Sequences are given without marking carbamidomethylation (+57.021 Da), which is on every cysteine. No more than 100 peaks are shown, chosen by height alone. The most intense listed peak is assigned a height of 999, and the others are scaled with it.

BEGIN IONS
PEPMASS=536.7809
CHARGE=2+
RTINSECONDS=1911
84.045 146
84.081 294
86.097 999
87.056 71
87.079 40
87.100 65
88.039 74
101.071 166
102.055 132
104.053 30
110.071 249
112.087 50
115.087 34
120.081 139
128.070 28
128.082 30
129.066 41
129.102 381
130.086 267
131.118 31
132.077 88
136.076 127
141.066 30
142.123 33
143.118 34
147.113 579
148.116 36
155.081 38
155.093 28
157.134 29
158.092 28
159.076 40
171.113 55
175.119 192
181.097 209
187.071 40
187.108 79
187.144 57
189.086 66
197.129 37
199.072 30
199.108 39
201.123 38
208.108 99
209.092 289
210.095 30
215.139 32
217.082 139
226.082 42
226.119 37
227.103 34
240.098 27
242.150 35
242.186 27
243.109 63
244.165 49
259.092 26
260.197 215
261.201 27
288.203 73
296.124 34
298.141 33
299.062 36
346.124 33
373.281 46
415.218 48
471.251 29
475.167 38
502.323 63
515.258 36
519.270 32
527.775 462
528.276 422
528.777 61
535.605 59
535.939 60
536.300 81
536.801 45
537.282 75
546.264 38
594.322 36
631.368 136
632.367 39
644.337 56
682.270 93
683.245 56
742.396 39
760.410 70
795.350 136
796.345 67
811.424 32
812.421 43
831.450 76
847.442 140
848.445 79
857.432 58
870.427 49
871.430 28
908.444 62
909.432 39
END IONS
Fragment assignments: 147.113 [y1 +K], 260.197 [y2 +I], 373.281 [y3 +I], 502.323 [y4 +E], 631.368 [y5 +E], 760.410 [y6 +E], 847.442 [y7 +S], 226.119 [b2 +QP], 129.102 [y1-18], 130.086 [y1-17], 242.186 [y2-18], 742.396 [y6-18], 415.218 [y7-18^2], 208.108 [b2-18], 209.092 [b2-17], 296.124 [b3-17], 682.270 [b6-18], 795.350 [b7-18], 908.444 [b8-18], 101.071 [a1], 527.775 [precursor-18^2], 189.086 [int. SE-28], 199.072 [int. SE-18], 217.082 [int. SE], 259.092 [int. EE], 346.124 [int. SEE], 475.167 [int. SEEE], 84.045 [imm(E-18)], 84.081 [imm(K-17)], 86.097 [imm(L/I)], 102.055 [imm(E)], 87.100 [imm(L/I) iso1], 148.116 [y1 iso1], 210.095 [b2-17 iso1], 261.201 [y2 iso1], 528.276 [precursor-18^2 iso1], 528.777 [precursor-18^2 iso2], 632.367 [y5 iso1], 848.445 [y7 iso1]
Best hit: QPSEEEIIK
Confidence: very high
Could also be: none in contention
Modified residues: none
Precursor error: +2.3 ppm
Explained intensity: 64%
Cleavages seen: 7 of 8
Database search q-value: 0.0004

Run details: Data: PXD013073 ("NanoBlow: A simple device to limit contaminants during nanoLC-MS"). The sample comes from Mus musculus. The sample: material: brain tryptic digest; dose: 100 ng peptide injected. The proteins were cleaved with trypsin. Spectra were acquired by HCD fragmentation; the instrument was Q Exactive.